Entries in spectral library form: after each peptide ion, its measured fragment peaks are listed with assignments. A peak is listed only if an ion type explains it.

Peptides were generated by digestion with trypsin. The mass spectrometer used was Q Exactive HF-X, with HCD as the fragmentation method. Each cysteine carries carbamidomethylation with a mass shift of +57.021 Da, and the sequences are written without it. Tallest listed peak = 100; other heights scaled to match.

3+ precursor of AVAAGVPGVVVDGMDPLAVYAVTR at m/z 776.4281
<pre>
104.055	13.6 "immonium M"
143.120	27.9 "a2"
155.084	10.5 "internal PG"
171.115	33.7 "b2"
183.152	26.0 "internal PL-CO"
211.147	18.5 "internal PL"
242.154	29.6 "b3"
254.154	29.3 "internal GVP"
276.170	12.3 "y2"
282.185	16.8 "internal PLA"
299.176	28.2 "internal VAAG"
342.218	19.5 "a5"
353.222	44.7 "internal VPGV"
370.213	65.8 "b5"
375.242	12.2 "y3"
419.130	10.8 "internal DGMD"
441.289	36.7 "a6"
446.278	22.6 "y4"
452.293	18.7 "internal PGVVV"
469.284	63.0 "b6"
495.299	31.1 "y9++"
567.322	29.9 "internal PGVVVD"
609.343	59.5 "y5"
708.413	51.9 "y6"
722.430	18.3 "b9"
779.452	54.0 "y7"
821.502	12.5 "b10"
892.534	16.4 "y8"
930.007	15.2 "y18++"
930.507	27.7 "y18++ iso1"
989.592	100.0 "y9"
1104.622	31.8 "y10"
1292.687	15.8 "y12"
1407.718	20.9 "y13"
</pre>
Confidence: 0.99